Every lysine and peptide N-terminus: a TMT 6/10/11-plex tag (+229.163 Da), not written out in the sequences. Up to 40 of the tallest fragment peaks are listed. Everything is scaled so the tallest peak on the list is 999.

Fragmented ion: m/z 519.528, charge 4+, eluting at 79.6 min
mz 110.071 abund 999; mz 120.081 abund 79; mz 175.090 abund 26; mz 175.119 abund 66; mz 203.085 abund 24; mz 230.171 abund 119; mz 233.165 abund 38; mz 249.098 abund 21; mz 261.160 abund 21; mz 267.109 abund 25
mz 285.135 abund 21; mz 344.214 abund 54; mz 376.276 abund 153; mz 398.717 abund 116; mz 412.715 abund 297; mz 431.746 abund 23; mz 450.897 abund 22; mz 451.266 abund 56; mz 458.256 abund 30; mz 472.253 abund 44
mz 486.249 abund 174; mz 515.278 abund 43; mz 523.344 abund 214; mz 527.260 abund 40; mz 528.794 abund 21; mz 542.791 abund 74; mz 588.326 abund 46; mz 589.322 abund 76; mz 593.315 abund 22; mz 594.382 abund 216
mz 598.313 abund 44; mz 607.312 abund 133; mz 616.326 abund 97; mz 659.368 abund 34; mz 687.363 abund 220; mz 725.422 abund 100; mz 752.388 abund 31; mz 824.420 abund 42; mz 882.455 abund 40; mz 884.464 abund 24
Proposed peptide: NNGTAHFLEHMAFK
Confidence: 99%
PTMs: only the fixed ones
Elemental formula: C88[13C]8H145N23[15N]2O24S
Matched intensity: 86%
Residues the ladder does not order: none
Fragment assignments:
H immonium	110.071
b(6)^2	412.715
b(5)	687.363
y(3)	594.382
y(2)	523.344
b(7)^2	486.249
y(1)	376.276
b(9)^2	607.312
tag ion	230.171
y(4)	725.422
b(4)	616.326
F immonium	120.081
b(8)^2	542.791
b(1)	344.214
b(4)-18	598.313
b(3)	515.278
b(6)	824.420
internal-HFLE	527.260
internal-FL-28	233.165
a(5)	659.368
b(2)	458.256
internal-MA-28	175.090
internal-EH	267.109
internal-MA	203.085
y(5)^2	431.746
b(10)^3	450.897
internal-HF	285.135
internal-EH-18	249.098
internal-FL	261.160

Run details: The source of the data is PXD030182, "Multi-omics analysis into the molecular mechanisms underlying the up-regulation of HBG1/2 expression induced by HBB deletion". Species sampled: Homo sapiens. Experimental condition: strain: HUDEP2; material: cells; mixed conditions: wild type and HBB knockout. Protein cleavage by trypsin. Acquired on LTQ Orbitrap with HCD.